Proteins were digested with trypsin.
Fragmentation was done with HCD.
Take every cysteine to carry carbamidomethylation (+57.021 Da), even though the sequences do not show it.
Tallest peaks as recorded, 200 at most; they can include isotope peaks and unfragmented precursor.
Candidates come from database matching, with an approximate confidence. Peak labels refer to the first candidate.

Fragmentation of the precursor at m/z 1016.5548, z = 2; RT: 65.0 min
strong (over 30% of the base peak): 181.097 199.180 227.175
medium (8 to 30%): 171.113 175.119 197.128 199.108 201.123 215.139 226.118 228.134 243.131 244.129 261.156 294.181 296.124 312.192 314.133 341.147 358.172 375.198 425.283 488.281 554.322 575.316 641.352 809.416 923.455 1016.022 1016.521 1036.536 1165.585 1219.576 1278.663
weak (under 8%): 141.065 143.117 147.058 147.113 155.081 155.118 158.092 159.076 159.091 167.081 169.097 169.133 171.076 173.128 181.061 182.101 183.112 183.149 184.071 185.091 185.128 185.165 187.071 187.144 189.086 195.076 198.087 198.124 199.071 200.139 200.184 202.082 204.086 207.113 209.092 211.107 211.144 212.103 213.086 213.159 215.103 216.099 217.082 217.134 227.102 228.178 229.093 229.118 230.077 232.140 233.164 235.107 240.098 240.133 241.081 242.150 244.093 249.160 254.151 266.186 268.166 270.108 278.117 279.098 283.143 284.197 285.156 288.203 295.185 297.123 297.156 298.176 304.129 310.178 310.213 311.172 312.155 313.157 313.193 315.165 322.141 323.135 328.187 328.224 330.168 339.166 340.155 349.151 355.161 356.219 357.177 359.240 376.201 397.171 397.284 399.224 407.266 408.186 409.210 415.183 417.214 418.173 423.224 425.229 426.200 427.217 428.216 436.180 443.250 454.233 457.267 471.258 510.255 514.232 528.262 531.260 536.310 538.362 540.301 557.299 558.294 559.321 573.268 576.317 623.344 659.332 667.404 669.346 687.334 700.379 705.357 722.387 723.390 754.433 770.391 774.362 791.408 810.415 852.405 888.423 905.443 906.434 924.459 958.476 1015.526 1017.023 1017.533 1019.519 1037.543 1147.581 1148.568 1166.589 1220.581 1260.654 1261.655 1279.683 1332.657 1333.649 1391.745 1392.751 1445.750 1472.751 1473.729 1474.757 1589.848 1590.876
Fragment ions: 147.113 -> y1, 261.156 -> y2, 375.198 -> y3, 488.281 -> y4, 575.316 -> y5, 722.387 -> y6, 809.416 -> y7, 923.455 -> y8, 1036.536 -> y9, 1165.585 -> y10, 1278.663 -> y11, 1391.745 -> y12, 1589.848 -> y14, 227.175 -> b2, 328.224 -> b3, 443.250 -> b4, 540.301 -> b5, 641.352 -> b6, 754.433 -> b7, 244.129 -> y2-NH3, 358.172 -> y3-NH3, 471.258 -> y4-NH3, 557.299 -> y5-H2O, 558.294 -> y5-NH3, 705.357 -> y6-NH3, 791.408 -> y7-H2O, 905.443 -> y8-H2O, 906.434 -> y8-NH3, 1019.519 -> y9-NH3, 510.255 -> y9-NH3++, 1147.581 -> y10-H2O, 1148.568 -> y10-NH3, 1260.654 -> y11-H2O, 1261.655 -> y11-NH3, 310.213 -> b3-H2O, 623.344 -> b6-H2O, 199.180 -> a2, 171.113 -> int(PT-CO), 173.128 -> int(SL-CO), 181.097 -> int(PT-H2O), 183.112 -> int(SL-H2O), 184.071 -> int(NS-H2O), 185.091 -> int(DP-CO), 187.144 -> int(IT-CO), 189.086 -> int(TD-CO), 197.128 -> int(IT-H2O), 199.071 -> int(TD-H2O), 199.108 -> int(PT), 200.139 -> int(IN-CO), 201.123 -> int(SL), 202.082 -> int(NS), 207.113 -> int(SF-CO), 213.086 -> int(DP), 215.139 -> int(IT), 217.082 -> int(TD), 228.134 -> int(IN), 229.093 -> int(NN), 235.107 -> int(SF), 243.131 -> int(LE), 294.181 -> int(PTL-H2O), 296.124 -> int(TDP-H2O), 297.156 -> int(INS-H2O), 304.129 -> int(SFS-H2O), 312.155 -> int(ITD-H2O), 312.192 -> int(PTL), 314.133 -> int(TDP), 315.165 -> int(INS), 322.141 -> int(SFS), 330.168 -> int(ITD), 339.166 -> int(EIN-H2O), 349.151 -> int(NSF), 356.219 -> int(LLE), 357.177 -> int(EIN), 415.183 -> int(TDPT), 427.217 -> int(ITDP), 436.180 -> int(NSFS), 457.267 -> int(TLLE), 554.322 -> int(PTLLE), 667.404 -> int(PTLLEI), 182.101 -> int(PT-H2O) isotope, 200.184 -> a2 isotope, 228.178 -> b2 isotope, 295.185 -> int(PTL-H2O) isotope, 313.157 -> int(ITD-H2O) isotope, 313.193 -> int(PTL) isotope, 376.201 -> y3 isotope, 576.317 -> y5 isotope, 723.390 -> y6 isotope, 810.415 -> y7 isotope, 924.459 -> y8 isotope, 1037.543 -> y9 isotope, 1166.589 -> y10 isotope, 1392.751 -> y12 isotope
Proposed peptide: IITDPTLLEINSFSLNNK 99%
Mods: none
Share of listed intensity explained: 65%
Backbone bonds with an ion: 16 of 17
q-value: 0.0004
Observed mass: 2031.095 Da
Order not fixed by the main ion series: none